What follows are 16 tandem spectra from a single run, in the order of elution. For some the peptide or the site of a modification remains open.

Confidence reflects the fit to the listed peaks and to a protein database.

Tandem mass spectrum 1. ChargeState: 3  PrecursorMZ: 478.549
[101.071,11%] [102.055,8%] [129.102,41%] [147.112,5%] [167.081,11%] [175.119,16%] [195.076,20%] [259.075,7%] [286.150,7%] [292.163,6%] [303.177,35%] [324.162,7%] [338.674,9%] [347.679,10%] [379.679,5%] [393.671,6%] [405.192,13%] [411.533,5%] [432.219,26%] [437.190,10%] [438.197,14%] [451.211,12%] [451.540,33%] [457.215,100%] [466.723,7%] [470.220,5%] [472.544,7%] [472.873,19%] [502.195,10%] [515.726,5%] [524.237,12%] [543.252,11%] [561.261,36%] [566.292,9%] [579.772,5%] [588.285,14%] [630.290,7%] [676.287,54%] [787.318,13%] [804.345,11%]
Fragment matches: 457.215 [prec-CH4SO(3+)], 676.287 [y5], 561.261 [y4], 303.177 [y2], 432.219 [y3], 195.076 [b2-CH4SO], 472.873 [prec-NH3(3+)], 175.119 [y1], 588.285 [y9(2+)], 438.197 [b4-CH4SO], 787.318 [y6-NH3], 524.237 [y8(2+)], 543.252 [y4-H2O], 804.345 [y6], 101.071 [imm(Q)], 502.195 [b4], 437.190 [b7(2+)], 566.292 [b5-CH4SO], 102.055 [imm(E)], 259.075 [b2], 630.290 [b5], 466.723 [y7(2+)], 286.150 [y2-NH3], 472.544 [prec-H2O(3+)], 393.671 [y6-H2O(2+)], 579.772 [y9-NH3(2+)], 379.679 [b6(2+)], 515.726 [y8-NH3(2+)]
Peptide matches: {"[Gln->pyro-Glu]-QM[Oxidation]KDKQDEEQR": "99%"}
Precursor neutral mass: 1432.625 Da | Residues the ladder does not order: Q1-M2

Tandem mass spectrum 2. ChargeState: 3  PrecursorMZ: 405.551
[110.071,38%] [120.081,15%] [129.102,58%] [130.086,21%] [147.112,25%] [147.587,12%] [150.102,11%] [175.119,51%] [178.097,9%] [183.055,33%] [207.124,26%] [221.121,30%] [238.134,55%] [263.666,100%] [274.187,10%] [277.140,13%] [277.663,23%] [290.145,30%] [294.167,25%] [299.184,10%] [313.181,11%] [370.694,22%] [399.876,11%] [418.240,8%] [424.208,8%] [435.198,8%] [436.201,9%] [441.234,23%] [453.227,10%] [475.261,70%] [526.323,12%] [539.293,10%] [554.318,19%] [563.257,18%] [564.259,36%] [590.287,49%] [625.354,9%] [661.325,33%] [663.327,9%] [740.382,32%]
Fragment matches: 475.261 [y4], 238.134 [y4(2+)], 175.119 [y1], 590.287 [y5], 110.071 [imm(H)], 661.325 [y6], 740.382 [b6], 290.145 [y2], 221.121 [b3(2+)], 294.167 [b2], 441.234 [b3], 277.663 [b4(2+)], 370.694 [b6(2+)], 554.318 [b4], 120.081 [imm(F)], 277.140 [b2-NH3], 147.587 [b2(2+)], 526.323 [a4], 313.181 [b5(2+)], 399.876 [prec-NH3(3+)], 539.293 [y9(2+)], 625.354 [b5], 418.240 [y3], 424.208 [b3-NH3]
Peptide matches: {"HRFIADGKDR": "99%"}
Precursor neutral mass: 1213.631 Da | Residues the ladder does not order: none

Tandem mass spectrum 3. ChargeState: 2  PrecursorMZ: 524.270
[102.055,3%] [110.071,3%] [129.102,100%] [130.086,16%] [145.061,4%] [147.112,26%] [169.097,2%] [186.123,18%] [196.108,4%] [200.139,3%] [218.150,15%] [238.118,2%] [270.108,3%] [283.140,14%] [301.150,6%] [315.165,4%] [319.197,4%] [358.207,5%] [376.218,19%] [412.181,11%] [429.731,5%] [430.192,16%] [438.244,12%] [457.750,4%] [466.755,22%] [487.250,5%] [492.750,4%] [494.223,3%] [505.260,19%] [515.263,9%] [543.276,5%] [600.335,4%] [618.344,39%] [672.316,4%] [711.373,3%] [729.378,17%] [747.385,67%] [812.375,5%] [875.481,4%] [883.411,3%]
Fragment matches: 129.102 [y1-H2O], 747.385 [y7], 618.344 [y6], 147.112 [y1], 466.755 [y9(2+)], 376.218 [y4], 505.260 [y5], 186.123 [int(GK)], 729.378 [y7-H2O], 130.086 [y1-NH3], 430.192 [b4], 218.150 [y2], 283.140 [b3-H2O], 438.244 [y8(2+)], 412.181 [b4-H2O], 515.263 [prec-H2O(2+)], 301.150 [b3], 487.250 [y5-H2O], 543.276 [b5], 358.207 [y4-H2O], 429.731 [y8-NH3(2+)], 812.375 [b8-H2O], 672.316 [b6], 875.481 [y8], 315.165 [int(GKE)], 319.197 [y3], 145.061 [a2], 457.750 [y9-H2O(2+)], 600.335 [y6-H2O], 200.139 [y2-H2O], 102.055 [imm(E)], 883.411 [b9-H2O]
Peptide matches: {"DGKELEGTAK": "99%"}
Precursor neutral mass: 1046.525 Da | Residues the ladder does not order: none

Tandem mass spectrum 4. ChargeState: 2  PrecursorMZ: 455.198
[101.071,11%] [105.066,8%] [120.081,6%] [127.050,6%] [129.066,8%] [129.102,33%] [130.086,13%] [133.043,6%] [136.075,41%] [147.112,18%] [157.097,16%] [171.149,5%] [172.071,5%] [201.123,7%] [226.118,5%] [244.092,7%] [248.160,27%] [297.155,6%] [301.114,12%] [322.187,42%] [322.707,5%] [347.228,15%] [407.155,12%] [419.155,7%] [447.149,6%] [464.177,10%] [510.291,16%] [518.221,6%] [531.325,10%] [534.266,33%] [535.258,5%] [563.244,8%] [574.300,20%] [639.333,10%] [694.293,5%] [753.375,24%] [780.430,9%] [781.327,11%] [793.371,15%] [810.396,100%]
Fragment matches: 322.187 [y2], 534.266 [y4], 101.071 [a2], 781.327 [y6], 129.066 [b2], 120.081 [imm(F)], 133.043 [imm(C(cam))], 694.293 [y5]
Peptide matches: {"GASC[Carbamidomethyl]PDFR": "98%"}
Precursor neutral mass: 908.381 Da | Residues the ladder does not order: G1-A2, P5-D6, F7-R8

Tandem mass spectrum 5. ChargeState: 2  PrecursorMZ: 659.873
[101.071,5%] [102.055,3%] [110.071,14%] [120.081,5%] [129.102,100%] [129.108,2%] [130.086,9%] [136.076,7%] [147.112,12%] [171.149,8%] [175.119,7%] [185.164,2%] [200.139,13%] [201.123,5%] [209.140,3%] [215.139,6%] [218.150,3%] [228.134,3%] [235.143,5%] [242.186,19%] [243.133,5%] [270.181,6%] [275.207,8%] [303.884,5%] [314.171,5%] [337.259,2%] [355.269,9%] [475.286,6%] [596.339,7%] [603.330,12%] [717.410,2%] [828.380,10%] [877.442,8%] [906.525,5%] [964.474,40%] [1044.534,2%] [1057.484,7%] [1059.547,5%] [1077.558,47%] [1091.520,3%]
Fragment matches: 129.102 [y1-H2O], 1077.558 [y9], 964.474 [y8], 242.186 [b2], 147.112 [y1], 603.330 [y10(2+)], 355.269 [b3], 130.086 [y1-NH3], 275.207 [y2], 877.442 [y7], 215.139 [int(LE-CO)], 475.286 [y4], 201.123 [int(IS)], 1059.547 [y9-H2O], 314.171 [int(LEA)], 243.133 [int(LE)], 102.055 [imm(E)], 717.410 [y6], 1044.534 [b9], 337.259 [b3-H2O]
Peptide matches: {"LKISC[Carbamidomethyl]LEAEKK": "99%"}
Precursor neutral mass: 1317.731 Da | Residues the ladder does not order: L6-E7, A8-E9

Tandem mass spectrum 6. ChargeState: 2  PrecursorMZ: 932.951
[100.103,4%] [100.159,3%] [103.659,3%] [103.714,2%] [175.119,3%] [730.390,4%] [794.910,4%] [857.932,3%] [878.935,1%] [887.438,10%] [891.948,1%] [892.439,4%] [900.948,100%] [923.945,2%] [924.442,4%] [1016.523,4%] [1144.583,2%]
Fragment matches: 900.948 [prec-CH4SO(2+)], 1016.523 [y8-NH3], 924.442 [prec-NH3(2+)], 730.390 [y12(2+)], 794.910 [y13(2+)], 175.119 [y1], 923.945 [prec-H2O(2+)], 1144.583 [y9-NH3]
Peptide matches: {"M[Oxidation]EEANIQPNRVTYQR": "60%"}
Precursor neutral mass: 1863.887 Da

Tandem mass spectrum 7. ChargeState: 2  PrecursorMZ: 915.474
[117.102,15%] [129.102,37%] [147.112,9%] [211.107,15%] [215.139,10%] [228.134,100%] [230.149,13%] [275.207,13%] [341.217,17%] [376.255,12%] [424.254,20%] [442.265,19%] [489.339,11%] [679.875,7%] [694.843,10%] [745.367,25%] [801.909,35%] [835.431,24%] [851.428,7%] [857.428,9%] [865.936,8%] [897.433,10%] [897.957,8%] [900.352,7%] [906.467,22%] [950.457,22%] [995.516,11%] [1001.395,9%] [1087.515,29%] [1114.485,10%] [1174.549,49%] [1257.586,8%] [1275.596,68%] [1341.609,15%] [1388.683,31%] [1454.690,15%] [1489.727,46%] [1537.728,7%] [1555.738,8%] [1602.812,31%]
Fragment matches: 228.134 [b2], 1275.596 [y11], 1174.549 [y10], 1489.727 [y13], 129.102 [y1-H2O], 801.909 [y14(2+)], 1602.812 [y14], 1388.683 [y12], 1087.515 [y9], 745.367 [y13(2+)], 835.431 [y7], 950.457 [y8], 906.467 [prec-H2O(2+)], 424.254 [b4-H2O], 442.265 [b4], 341.217 [b3], 211.107 [b2-NH3], 1341.609 [b12], 1454.690 [b13], 230.149 [int(TK)], 275.207 [y2], 376.255 [y3], 995.516 [b9], 489.339 [y4], 215.139 [int(IT)], 694.843 [y12(2+)], 147.112 [y1], 857.428 [y15-NH3(2+)], 1257.586 [y11-H2O], 1555.738 [b14], 865.936 [y15(2+)], 1537.728 [b14-H2O]
Peptide matches: {"VQITLTSHDC[Carbamidomethyl]GELTKK": "99%"}
Precursor neutral mass: 1828.933 Da | Residues the ladder does not order: C10-E12

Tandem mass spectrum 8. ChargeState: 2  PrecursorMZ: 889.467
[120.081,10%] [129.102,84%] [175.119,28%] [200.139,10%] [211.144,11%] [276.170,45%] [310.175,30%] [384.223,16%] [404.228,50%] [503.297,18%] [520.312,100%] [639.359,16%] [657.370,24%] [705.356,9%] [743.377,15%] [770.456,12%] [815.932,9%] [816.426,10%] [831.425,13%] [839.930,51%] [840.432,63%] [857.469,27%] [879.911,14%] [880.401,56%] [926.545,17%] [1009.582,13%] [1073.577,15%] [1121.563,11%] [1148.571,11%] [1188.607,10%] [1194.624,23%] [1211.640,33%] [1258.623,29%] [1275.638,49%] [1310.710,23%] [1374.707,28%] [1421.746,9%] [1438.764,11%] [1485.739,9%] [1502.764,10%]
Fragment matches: 520.312 [y4], 129.102 [y1-H2O], 404.228 [b3], 1275.638 [y11], 276.170 [b2], 1211.640 [y11-CH4SO], 310.175 [y2], 1258.623 [b11], 1374.707 [y12], 857.469 [prec-CH4SO(2+)], 657.370 [y5], 1310.710 [y12-CH4SO], 1194.624 [b11-CH4SO], 503.297 [b4], 926.545 [y8], 1073.577 [y9], 743.377 [y13-NH3(2+)], 1009.582 [y9-CH4SO], 770.456 [y6], 211.144 [int(PL)], 1121.563 [b10], 1438.764 [y13-CH4SO], 1188.607 [y10], 120.081 [imm(F)], 1502.764 [y13], 1485.739 [y13-NH3], 705.356 [b6], 815.932 [y14(2+)]
Peptide matches: {"FKQVSDM[Oxidation]GVIHPLYK": "99%"}
Precursor neutral mass: 1776.919 Da | Residues the ladder does not order: G8-V9, P12-L13, Y14-K15

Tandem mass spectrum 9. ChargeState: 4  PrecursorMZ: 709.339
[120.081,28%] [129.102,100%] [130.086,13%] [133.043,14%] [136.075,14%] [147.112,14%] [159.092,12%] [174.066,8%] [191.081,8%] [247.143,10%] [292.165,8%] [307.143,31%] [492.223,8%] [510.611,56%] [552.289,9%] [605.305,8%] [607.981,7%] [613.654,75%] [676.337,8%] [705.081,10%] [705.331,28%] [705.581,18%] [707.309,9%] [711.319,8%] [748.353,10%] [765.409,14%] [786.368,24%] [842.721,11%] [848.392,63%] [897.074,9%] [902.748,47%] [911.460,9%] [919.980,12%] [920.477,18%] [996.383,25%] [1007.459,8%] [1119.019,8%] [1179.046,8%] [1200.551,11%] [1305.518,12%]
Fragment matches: 129.102 [y1-H2O], 613.654 [y16(3+)], 848.392 [y21(3+)], 510.611 [y13(3+)], 902.748 [y22(3+)], 307.143 [y2], 705.331 [prec-NH3(4+) isotope], 996.383 [b7], 786.368 [y20(3+)], 705.581 [prec-NH3(4+) 2nd isotope], 920.477 [y16(2+) isotope], 765.409 [y13(2+)], 136.075 [imm(Y)], 147.112 [y1], 133.043 [imm(C(cam))], 130.086 [y1-NH3], 919.980 [y16(2+)], 1305.518 [b10], 159.092 [imm(W)], 705.081 [prec-NH3(4+)], 748.353 [y19(3+)], 707.309 [b5], 911.460 [y16-NH3(2+)], 605.305 [y5], 292.165 [b2], 492.223 [y4], 1179.046 [y20(2+)]
Peptide matches: {"KYWNDC[Carbamidomethyl]EPPDSRRPSEIVIGQC[Carbamidomethyl]K": "99%"}
Precursor neutral mass: 2833.327 Da | Residues the ladder does not order: C6-E7, P8-D10, S11-V18, G20-Q21

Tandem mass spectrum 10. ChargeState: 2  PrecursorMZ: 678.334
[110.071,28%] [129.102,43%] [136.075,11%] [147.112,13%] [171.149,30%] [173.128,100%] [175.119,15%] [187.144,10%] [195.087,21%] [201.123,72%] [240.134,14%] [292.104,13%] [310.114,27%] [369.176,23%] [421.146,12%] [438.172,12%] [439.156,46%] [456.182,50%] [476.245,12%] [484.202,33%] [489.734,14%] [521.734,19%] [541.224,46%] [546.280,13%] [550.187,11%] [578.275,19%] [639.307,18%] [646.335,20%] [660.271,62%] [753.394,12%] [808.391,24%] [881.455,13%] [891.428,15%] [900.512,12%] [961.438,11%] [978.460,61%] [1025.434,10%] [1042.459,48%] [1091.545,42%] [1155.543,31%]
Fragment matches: 173.128 [a2], 201.123 [b2], 978.460 [y8-CH4SO], 1042.459 [y8], 129.102 [y1-H2O], 1091.545 [y9-CH4SO], 1155.543 [y9], 808.391 [y6], 646.335 [prec-CH4SO(2+)], 521.734 [y8(2+)], 578.275 [y9(2+)], 891.428 [y7-CH4SO], 489.734 [y8-CH4SO(2+)], 147.112 [y1], 546.280 [y9-CH4SO(2+)], 1025.434 [y8-NH3]
Peptide matches: {"SIISM[Oxidation]FDRENK": "90%"}
Precursor neutral mass: 1354.653 Da | Residues the ladder does not order: S1-I2, S4-M5, F6-N10

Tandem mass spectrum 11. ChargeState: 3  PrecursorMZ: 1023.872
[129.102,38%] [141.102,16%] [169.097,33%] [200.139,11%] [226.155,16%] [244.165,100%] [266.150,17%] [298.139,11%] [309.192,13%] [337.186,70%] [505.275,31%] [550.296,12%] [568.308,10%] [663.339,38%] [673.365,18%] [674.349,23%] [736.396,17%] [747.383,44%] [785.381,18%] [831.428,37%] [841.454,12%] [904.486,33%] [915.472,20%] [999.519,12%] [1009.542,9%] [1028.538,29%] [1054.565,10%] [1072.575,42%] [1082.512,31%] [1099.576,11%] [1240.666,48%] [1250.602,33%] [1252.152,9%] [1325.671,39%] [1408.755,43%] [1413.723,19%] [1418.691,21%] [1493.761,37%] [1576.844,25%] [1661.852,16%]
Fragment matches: 244.165 [y2], 337.186 [int(PAPA)], 1240.666 [b14], 747.383 [y14(2+)], 1408.755 [b16], 1072.575 [b12], 1325.671 [y12], 663.339 [y12(2+)], 129.102 [y1-H2O], 831.428 [y16(2+)], 1493.761 [y14], 169.097 [int(PA)], 904.486 [b10], 505.275 [int(PAPAPA)], 1028.538 [y9], 1576.844 [b18], 674.349 [y6], 915.472 [y18(2+)], 1413.723 [b30(2+)], 785.381 [y7-H2O], 266.150 [int(PAP)], 736.396 [b8], 226.155 [y2-H2O], 141.102 [int(PA-CO)], 1661.852 [y16], 999.519 [y20(2+)], 550.296 [y10(2+)], 298.139 [int(APE)], 200.139 [int(AK)], 1099.576 [y10], 568.308 [b6], 1054.565 [b12-H2O]
Peptide matches: {"EAAKPAPAPAPAPAPAPAPAPEAPKEPAFDPK": "90%"}
Precursor neutral mass: 3068.594 Da | Residues the ladder does not order: E1-A6, P7-A8, P9-A10, P11-A12, P13-A14, P15-A16, P17-A18, P19-A20, P21-E22, P24-E26, P27-D30, P31-K32

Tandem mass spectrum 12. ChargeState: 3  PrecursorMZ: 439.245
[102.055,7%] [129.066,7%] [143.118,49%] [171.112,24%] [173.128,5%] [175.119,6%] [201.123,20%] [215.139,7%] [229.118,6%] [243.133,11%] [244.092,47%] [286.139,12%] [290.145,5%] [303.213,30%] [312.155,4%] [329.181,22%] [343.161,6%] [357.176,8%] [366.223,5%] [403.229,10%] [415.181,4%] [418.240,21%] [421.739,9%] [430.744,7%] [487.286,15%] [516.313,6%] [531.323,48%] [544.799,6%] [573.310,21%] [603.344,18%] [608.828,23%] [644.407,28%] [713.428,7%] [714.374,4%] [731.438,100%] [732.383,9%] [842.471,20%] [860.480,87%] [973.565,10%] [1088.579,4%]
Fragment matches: 731.438 [y6], 860.480 [y7], 143.118 [a2], 531.323 [y4], 244.092 [int(AGD)], 303.213 [y2], 644.407 [y5], 171.112 [b2], 608.828 [y11(2+)], 573.310 [y10(2+)], 418.240 [y3], 842.471 [y7-H2O], 201.123 [int(SL)], 487.286 [y8(2+)], 286.139 [int(GDI)], 243.133 [int(IE)], 973.565 [y8], 421.739 [y7-H2O(2+)], 357.176 [int(AGDI)], 430.744 [y7(2+)], 215.139 [int(IE-CO)], 102.055 [imm(E)], 129.066 [int(AG)], 713.428 [y6-H2O], 544.799 [y9(2+)], 229.118 [int(DI)], 343.161 [b4], 366.223 [y6(2+)], 173.128 [int(SL-CO)], 415.181 [int(GDIE)]
Peptide matches: {"VAGDIESLLDRK": "99%"}
Precursor neutral mass: 1314.713 Da | Residues the ladder does not order: R11-K12

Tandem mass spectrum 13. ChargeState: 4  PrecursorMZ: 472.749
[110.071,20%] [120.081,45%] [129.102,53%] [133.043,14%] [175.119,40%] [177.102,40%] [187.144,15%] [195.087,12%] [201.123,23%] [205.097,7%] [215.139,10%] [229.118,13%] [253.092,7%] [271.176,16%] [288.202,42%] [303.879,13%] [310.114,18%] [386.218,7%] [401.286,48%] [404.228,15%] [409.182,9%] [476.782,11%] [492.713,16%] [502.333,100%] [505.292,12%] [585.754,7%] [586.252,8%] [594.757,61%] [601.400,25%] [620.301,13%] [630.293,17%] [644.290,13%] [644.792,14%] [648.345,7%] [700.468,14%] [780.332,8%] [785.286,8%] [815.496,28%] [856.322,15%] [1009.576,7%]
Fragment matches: 502.333 [y4], 594.757 [b11(2+)], 401.286 [y3], 120.081 [imm(F)], 288.202 [y2], 177.102 [a2], 175.119 [y1], 815.496 [y7], 601.400 [y5], 201.123 [int(VT)], 110.071 [imm(H)], 310.114 [int(GHD)], 271.176 [y2-NH3], 404.228 [b4], 187.144 [int(TL-CO)], 700.468 [y6], 133.043 [imm(C(cam))], 644.792 [b12(2+) isotope], 620.301 [b6], 644.290 [b12(2+)], 195.087 [int(GH)], 505.292 [y9(2+)], 476.782 [y8(2+)], 215.139 [int(TL)], 409.182 [int(VGHD)], 780.332 [b7], 586.252 [b11-H2O(2+) isotope], 585.754 [b11-H2O(2+)], 1009.576 [y9], 386.218 [b4-H2O], 253.092 [int(HD)], 205.097 [b2]
Peptide matches: {"GFKATDC[Carbamidomethyl]VGHDVVTLLR": "99%"}
Precursor neutral mass: 1886.967 Da | Residues the ladder does not order: G1-F2, K3-A4, T5-D6

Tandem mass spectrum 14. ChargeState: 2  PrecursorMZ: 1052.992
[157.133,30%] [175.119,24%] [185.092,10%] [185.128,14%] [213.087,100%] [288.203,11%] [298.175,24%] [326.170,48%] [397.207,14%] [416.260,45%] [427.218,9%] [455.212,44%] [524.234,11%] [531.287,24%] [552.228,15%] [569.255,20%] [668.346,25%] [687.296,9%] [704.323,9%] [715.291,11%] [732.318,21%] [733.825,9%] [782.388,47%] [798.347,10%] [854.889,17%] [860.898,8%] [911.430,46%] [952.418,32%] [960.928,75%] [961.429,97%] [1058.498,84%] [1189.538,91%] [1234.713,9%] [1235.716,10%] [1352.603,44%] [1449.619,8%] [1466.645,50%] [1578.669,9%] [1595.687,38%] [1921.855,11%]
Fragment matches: 213.087 [int(PD)], 961.429 [y15(2+) isotope], 1189.538 [y9], 1058.498 [y8], 960.928 [y15(2+)], 1466.645 [y11], 326.170 [int(LPD)], 782.388 [y6], 911.430 [y7], 416.260 [y3], 455.212 [int(PDIE)], 1352.603 [y10], 1595.687 [y12], 952.418 [y15-NH3(2+)], 157.133 [a2], 668.346 [y5], 175.119 [y1], 531.287 [y4], 732.318 [int(PDIENY)], 569.255 [int(PDIEN)], 854.889 [y13(2+)], 397.207 [b4], 185.128 [b2], 288.203 [y2], 798.347 [y12(2+)], 185.092 [int(PD-CO)], 1578.669 [y12-NH3], 733.825 [y11(2+)], 1449.619 [y11-NH3]
Peptide matches: {"ALPDIENYMFENHDQLR": "99%"}
Precursor neutral mass: 2103.969 Da | Residues the ladder does not order: A1-L2, P3-D4

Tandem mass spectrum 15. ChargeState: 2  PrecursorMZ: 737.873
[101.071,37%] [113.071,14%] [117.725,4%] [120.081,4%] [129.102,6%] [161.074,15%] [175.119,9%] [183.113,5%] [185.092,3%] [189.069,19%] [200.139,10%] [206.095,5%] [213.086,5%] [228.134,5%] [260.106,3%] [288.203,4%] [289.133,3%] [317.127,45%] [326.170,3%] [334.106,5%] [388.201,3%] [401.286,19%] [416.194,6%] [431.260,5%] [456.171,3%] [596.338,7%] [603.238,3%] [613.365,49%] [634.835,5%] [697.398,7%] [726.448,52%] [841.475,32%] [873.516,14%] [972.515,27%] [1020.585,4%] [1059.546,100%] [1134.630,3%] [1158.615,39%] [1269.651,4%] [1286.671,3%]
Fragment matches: 1059.546 [y9], 726.448 [y6], 613.365 [y5], 317.127 [b3], 1158.615 [y10], 101.071 [imm(Q)], 841.475 [y7], 972.515 [y8], 401.286 [y3], 189.069 [b2], 161.074 [a2], 200.139 [int(QV-CO)], 175.119 [y1], 596.338 [y5-NH3], 416.194 [b4], 634.835 [y11-H2O(2+)], 228.134 [int(QV)], 213.086 [int(PD)], 334.106 [int(SMD)], 1269.651 [y11-NH3], 288.203 [y2], 185.092 [int(PD-CO)], 388.201 [a4], 289.133 [a3], 1286.671 [y11], 260.106 [int(MQ)], 326.170 [int(DIP)]
Peptide matches: {"GMQVSMDIPDILR": "99%"}
Precursor neutral mass: 1473.731 Da | Residues the ladder does not order: G1-M2, P9-D10

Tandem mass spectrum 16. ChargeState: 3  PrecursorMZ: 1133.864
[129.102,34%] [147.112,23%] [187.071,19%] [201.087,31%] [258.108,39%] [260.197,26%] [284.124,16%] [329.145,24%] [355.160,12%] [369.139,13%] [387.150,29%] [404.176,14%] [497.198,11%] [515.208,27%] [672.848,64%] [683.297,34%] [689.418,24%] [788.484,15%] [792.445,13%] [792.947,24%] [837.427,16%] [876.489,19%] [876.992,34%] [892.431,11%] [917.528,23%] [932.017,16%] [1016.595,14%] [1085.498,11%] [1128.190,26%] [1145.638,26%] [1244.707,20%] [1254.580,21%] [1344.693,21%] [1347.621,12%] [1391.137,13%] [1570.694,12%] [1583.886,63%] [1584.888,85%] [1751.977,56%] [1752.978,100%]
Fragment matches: 672.848 [y11(2+)], 129.102 [y1-H2O], 260.197 [y2], 1128.190 [prec-NH3(3+)], 147.112 [y1], 1344.693 [y11], 1254.580 [y21(2+)], 837.427 [y14(2+)], 1391.137 [y23(2+)], 1347.621 [y22(2+)], 1570.694 [b27(2+)], 892.431 [b8]
Peptide matches: {"KASAFNSWFENAEEDLTDPVRC[Carbamidomethyl]NSLEEIK": "90%"}
Precursor neutral mass: 3398.570 Da | Residues the ladder does not order: K1-N6, F9-D15, L16-D18, P19-E27

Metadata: The sample comes from Homo sapiens. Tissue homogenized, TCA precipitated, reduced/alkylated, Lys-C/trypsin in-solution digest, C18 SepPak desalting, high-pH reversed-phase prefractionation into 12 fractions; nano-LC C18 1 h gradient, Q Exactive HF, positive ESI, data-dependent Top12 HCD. Sample details: material: right atrium biopsy; clinical group: mitral valve regurgitation; fraction: 2. Digest: trypsin. Fragmentation technique: HCD.